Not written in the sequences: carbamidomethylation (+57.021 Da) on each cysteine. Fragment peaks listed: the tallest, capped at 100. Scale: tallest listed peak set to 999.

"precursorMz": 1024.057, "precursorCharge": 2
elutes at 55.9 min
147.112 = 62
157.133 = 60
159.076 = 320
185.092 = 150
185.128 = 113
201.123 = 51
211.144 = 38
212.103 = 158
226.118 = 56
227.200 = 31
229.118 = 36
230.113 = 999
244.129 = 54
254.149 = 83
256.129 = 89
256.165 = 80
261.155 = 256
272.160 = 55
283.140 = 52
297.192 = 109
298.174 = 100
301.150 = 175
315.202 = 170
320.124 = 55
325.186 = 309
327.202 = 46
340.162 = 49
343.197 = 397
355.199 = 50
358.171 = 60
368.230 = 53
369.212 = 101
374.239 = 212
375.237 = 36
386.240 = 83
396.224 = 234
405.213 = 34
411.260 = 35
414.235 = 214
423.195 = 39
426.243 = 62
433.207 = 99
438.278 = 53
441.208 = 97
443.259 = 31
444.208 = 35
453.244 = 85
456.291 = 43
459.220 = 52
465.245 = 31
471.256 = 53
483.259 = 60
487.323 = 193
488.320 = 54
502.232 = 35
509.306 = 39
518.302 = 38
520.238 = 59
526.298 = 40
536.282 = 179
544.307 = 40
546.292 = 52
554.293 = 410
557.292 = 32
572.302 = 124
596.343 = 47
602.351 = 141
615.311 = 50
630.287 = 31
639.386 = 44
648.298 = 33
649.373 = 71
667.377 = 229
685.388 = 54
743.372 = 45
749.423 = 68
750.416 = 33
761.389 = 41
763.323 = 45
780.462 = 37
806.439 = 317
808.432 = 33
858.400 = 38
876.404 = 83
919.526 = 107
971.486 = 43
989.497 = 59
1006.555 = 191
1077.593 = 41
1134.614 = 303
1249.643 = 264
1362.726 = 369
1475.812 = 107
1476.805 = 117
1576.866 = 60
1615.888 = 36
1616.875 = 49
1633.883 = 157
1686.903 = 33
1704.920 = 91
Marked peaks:
147.112 → y1+ +K
261.155 → y2+ +N
374.239 → y3+ +L
487.323 → y4+ +I
602.351 → y5+ +D
749.423 → y6+ +F
806.439 → y7+ +G
919.526 → y8+ +L
1006.555 → y9+ +S
1077.593 → y10+ +A
1134.614 → y11+ +G
1249.643 → y12+ +D
1362.726 → y13+ +I
1475.812 → y14+ +I
1576.866 → y15+ +T
1633.883 → y16+ +G
1704.920 → y17+ +A
159.076 → b2+ +SA
230.113 → b3+ +A
343.197 → b4+ +L
414.235 → b5+ +A
471.256 → b6+ +G
572.302 → b7+ +T
685.388 → b8+ +I
244.129 → y2-NH3+
808.432 → y16-H2O++
1686.903 → y17-H2O+
212.103 → b3-H2O+
325.186 → b4-H2O+
396.224 → b5-H2O+
453.244 → b6-H2O+
554.293 → b7-H2O+
667.377 → b8-H2O+
780.462 → b9-H2O+
315.202 → a4+
386.240 → a5+
443.259 → a6+
544.307 → a7+
157.133 → int(AL-CO)
185.128 → int(AL)
201.123 → int(SL)
229.118 → int(ID)
254.149 → int(GTI-H2O)
256.165 → int(AAL)
272.160 → int(GTI)
320.124 → int(GFD)
327.202 → int(AALA)
405.213 → int(SLGF)
433.207 → int(LGFD)
1476.805 → y14+ M+1
Top candidate: SAALAGTIIDGASLGFDILNK - 99%
Theoretical neutral mass: 2046.0997 Da; Intensity explained: 73%; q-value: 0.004; Precursor neutral mass: 2046.099 Da

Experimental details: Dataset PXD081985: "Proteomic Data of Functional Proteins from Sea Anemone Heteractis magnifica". Conditions of this sample: organism: Heteractis magnifica; material: tentacle tissue. The proteins underwent trypsin digestion. Mass spectrometer: Q Exactive. Fragmentation method: HCD.